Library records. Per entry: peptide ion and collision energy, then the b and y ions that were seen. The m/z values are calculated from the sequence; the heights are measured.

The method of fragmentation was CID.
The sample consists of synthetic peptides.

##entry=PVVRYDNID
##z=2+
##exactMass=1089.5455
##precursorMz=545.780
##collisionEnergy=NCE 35
#M/Z,norm. int.,Ion
197.1284,50,b2
247.1288,40,y2
361.1718,20,y3
365.6978,10,b6(2+)
422.7192,689,b7(2+)
452.2980,80,b4
479.2613,999,b8(2+)
615.3613,50,b5
639.2620,40,y5
730.3882,140,b6
795.3632,30,y6
844.4312,759,b7
894.4316,200,y7
957.5153,80,b8

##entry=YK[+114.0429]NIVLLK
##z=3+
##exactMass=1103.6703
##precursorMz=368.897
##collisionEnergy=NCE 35
#M/Z,norm. int.,Ion
136.0744,150,imm Y
147.1128,160,y1
187.1441,50,y3(2+)
203.6079,80,b2(2+)
236.6783,60,y4(2+)
260.1969,170,y2
260.6294,120,b3(2+)
293.2203,70,y5(2+)
317.1714,220,b4(2+)
350.2418,779,y6(2+)
373.2809,290,y3
406.2085,100,b2
423.2476,40,b6(2+)
471.3108,50,y7(2+)
472.3493,999,y4
479.7896,20,b7(2+)
520.2514,90,b3
585.4334,30,y5
633.3355,130,b4
699.4763,70,y6
732.4039,20,b5

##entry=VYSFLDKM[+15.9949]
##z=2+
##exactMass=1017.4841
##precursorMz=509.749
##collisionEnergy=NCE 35
#M/Z,norm. int.,Ion
166.0532,100,y1
263.1390,330,b2
294.1482,60,y2
350.1711,90,b3
378.6835,30,y6(2+)
409.1751,140,y3
427.2263,60,b7(2+)
460.2151,60,y7(2+)
497.2395,40,b4
522.2592,130,y4
610.3235,50,b5
669.3276,130,y5
725.3505,50,b6
756.3597,999,y6
853.4454,110,b7
919.4230,40,y7

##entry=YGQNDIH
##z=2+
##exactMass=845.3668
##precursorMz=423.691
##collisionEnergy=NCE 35
#M/Z,norm. int.,Ion
156.0768,350,y1
221.0921,390,b2
269.1608,999,y2
313.6483,430,y5(2+)
342.1590,50,y6(2+)
349.1506,230,b3
384.1878,210,y3
463.1936,70,b4
498.2307,759,y4
578.2205,789,b5
626.2892,440,y5
683.3107,709,y6
691.3046,90,b6